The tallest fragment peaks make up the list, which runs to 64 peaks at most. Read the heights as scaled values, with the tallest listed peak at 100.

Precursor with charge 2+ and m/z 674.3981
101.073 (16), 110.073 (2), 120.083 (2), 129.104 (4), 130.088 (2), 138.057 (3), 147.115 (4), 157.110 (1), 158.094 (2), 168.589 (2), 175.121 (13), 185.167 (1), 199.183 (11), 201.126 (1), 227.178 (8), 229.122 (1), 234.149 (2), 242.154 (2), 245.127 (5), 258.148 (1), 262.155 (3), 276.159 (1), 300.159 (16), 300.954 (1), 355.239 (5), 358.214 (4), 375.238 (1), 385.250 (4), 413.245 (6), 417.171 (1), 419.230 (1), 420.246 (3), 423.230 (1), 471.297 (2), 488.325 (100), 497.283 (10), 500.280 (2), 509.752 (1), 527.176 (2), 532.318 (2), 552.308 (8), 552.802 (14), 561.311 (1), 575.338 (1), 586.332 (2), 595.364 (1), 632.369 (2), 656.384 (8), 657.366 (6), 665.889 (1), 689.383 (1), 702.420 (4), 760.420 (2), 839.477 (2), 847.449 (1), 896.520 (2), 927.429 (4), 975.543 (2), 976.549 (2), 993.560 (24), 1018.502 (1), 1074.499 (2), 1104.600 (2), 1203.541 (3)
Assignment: LLQPGHGILNASK - almost certain
Calculated monoisotopic mass: 1346.7670 Da; Error: +10.8 ppm; Bond coverage: 8 of 12; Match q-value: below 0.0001; Precursor neutral mass: 1346.782 Da; Order not shown by the fragments: P4-G5, G7-I8, N10-A11
Annotated peaks:
* 147.115 = y1
* 234.149 = y2
* 419.230 = y4
* 532.318 = y5
* 702.420 = y7
* 839.477 = y8
* 420.246 = y8++
* 993.560 = y10
* 497.283 = y10++
* 561.311 = y11++
* 227.178 = b2
* 355.239 = b3
* 129.104 = y1-H2O
* 130.088 = y1-NH3
* 975.543 = y10-H2O
* 1104.600 = y11-NH3
* 552.308 = y11-H2O++
* 552.802 = y11-NH3++
* 199.183 = a2
* 665.889 = p-NH3++
* 575.338 = PGHGIL internal
* 101.073 = immonium Q
* 110.073 = immonium H
* 976.549 = y10-H2O isotope

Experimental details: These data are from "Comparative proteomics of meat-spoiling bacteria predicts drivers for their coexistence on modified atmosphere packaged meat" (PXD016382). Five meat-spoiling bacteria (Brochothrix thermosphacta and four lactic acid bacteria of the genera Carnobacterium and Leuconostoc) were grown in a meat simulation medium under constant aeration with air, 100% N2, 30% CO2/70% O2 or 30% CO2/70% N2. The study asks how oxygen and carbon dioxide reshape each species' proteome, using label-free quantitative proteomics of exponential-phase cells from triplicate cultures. Recorded for this sample: material: bacterial cells; medium: meat simulation medium; time: exponential growth phase. The peptides result from digestion with trypsin. Acquisition details: instrument Q Exactive HF-X, fragmentation HCD.